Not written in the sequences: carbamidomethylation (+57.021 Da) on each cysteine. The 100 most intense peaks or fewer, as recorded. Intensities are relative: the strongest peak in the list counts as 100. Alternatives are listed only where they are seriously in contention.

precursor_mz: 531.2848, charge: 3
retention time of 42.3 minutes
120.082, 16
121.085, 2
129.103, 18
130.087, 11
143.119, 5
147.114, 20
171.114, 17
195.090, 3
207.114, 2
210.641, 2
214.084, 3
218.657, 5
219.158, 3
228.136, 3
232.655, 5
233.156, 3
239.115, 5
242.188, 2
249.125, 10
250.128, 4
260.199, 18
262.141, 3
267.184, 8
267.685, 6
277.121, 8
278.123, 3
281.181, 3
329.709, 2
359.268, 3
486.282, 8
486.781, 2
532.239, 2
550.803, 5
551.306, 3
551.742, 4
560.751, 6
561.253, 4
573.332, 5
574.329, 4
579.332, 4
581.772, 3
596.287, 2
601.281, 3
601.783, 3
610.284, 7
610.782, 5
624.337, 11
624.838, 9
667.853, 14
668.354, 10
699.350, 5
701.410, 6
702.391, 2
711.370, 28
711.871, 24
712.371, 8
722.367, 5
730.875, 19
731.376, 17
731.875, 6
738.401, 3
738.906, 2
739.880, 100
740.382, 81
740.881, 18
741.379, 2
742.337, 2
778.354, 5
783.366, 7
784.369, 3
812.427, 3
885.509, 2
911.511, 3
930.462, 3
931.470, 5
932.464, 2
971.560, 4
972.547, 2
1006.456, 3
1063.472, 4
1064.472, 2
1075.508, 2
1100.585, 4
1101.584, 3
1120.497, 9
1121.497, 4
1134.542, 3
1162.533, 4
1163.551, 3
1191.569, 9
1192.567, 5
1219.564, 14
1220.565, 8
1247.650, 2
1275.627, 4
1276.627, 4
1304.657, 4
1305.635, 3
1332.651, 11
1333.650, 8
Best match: IGSSFENRPMNVLK (99%)
PTMs: none; Monoisotopic mass: 1590.8188 Da; Precursor mass error: +8.6 ppm; Intensity explained: 69%; From protein: Carboxypeptidase A2 (CPA2, P48052); Taxon: Homo sapiens; Order not fixed by the main ion series: N7-R8, P9-N11
Assigned peaks:
120.08	imm. F
121.09	imm. F M+1
129.10	y1-18
130.09	y1-17
143.12	a2
147.11	y1
171.11	b2
242.19	y2-18
249.13	internal FE-28
250.13	internal FE-28 M+1
260.20	y2
277.12	internal FE
278.12	internal FE M+1
359.27	y3
486.28	y8^2+
486.78	y8^2+ M+1
550.80	y9^2+
551.31	y9^2+ M+1
624.34	y10^2+
624.84	y10^2+ M+1
667.85	y11^2+
668.35	y11^2+ M+1
701.41	y6
711.37	y12^2+
711.87	y12^2+ M+1
712.37	y12^2+ M+2
730.88	y13-18^2+
731.38	y13-18^2+ M+1
731.88	y13-18^2+ M+2
739.88	y13^2+
740.38	y13^2+ M+1
740.88	y13^2+ M+2
741.38	y13^2+ M+3
971.56	y8
1100.59	y9
1101.58	y9 M+1
1304.66	a12
1332.65	b12
1333.65	b12 M+1

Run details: Origin (species): Homo sapiens. Fragmented by HCD.